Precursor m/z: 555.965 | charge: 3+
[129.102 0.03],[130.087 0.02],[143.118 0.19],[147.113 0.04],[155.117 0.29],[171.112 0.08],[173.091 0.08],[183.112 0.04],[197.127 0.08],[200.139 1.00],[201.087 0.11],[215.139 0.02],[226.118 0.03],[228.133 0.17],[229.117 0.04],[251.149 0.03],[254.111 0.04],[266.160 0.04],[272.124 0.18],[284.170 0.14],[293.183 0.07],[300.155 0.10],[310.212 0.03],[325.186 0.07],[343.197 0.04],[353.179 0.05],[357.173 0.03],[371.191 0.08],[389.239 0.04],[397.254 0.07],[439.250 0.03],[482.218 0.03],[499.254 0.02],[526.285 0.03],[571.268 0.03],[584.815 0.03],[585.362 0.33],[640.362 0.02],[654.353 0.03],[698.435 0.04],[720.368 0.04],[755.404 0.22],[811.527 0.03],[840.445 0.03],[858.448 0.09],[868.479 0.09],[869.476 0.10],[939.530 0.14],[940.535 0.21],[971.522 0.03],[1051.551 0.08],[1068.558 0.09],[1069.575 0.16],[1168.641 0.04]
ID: (+57.02)-GIEAAVEAITEQLHK, probability 15% / GIE(+57.02)AAVEAITEQLHK, probability 5% / GIEAAVE(+57.02)AITEQLHK, probability 5%
Annotation for the leading candidate: y1+ +K at 147.113, y2+ +H at 284.170, y3+ +L at 397.254, y5+ +EQ at 654.353, y6+ +T at 755.404, y7+ +I at 868.479, y8+ +A at 939.530, y9+ +E at 1068.558, b2+ +(+57.02)-GI at 228.133, b3+ +E at 357.173, b5+ +AA at 499.254, y1-H2O+ at 129.102, y1-NH3+ at 130.087, y2-H2O+ at 266.160, y9-NH3+ at 1051.551, a2+ at 200.139, AV-CO internal at 143.118, AV internal at 171.112, EA-CO internal at 173.091, IT-H2O internal at 197.127, EA internal at 201.087, IT internal at 215.139, VE internal at 229.117, LH internal at 251.149, EAA-H2O internal at 254.111, EAA internal at 272.124, AVE internal at 300.155, EQL-H2O internal at 353.179, EQL internal at 371.191, y7+ isotope at 869.476

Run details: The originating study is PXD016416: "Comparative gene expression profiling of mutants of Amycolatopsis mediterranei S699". Species: Amycolatopsis mediterranei S699. Experimental condition: material: cells. The protease used was trypsin. Mass spectrometer used: Q Exactive.